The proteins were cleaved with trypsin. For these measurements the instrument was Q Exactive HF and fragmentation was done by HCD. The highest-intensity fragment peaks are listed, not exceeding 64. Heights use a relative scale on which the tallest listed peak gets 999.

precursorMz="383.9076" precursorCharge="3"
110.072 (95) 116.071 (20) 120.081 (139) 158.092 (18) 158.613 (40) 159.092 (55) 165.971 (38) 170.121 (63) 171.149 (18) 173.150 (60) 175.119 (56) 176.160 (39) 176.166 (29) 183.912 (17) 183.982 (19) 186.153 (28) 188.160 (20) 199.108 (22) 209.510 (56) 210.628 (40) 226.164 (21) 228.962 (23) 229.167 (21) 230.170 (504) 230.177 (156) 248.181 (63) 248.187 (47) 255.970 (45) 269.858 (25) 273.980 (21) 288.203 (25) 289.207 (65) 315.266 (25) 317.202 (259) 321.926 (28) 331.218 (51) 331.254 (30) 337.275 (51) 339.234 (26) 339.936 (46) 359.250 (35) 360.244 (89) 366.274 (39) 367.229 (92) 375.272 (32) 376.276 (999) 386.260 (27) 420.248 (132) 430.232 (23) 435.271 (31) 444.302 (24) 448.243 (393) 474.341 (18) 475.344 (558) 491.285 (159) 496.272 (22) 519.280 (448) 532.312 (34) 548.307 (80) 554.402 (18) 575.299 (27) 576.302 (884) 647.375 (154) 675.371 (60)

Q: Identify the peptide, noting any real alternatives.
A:
1. (tmt)-SMAGVVK(tmt) [secure]

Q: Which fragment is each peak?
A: 376.276 y1, 576.302 b4, 475.344 y2, 230.170 cleaved tag, 519.280 b3, 448.243 b2, 317.202 b1, 491.285 a3, 647.375 a5, 420.248 a2, 548.307 a4, 289.207 a1, 675.371 b5, 359.250 y1-NH3, 430.232 b2-H2O

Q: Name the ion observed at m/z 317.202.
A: The ion observed at m/z 317.202 is b1. It represents the first residue (S), charge 1+.

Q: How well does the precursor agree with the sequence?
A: Against the calculated m/z of 383.9070, the error is +1.4 ppm.

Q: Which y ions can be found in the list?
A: y1 and y2.

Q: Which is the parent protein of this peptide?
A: Charged multivesicular body protein 1b (CHMP1B, Q7LBR1), residues 91 to 97.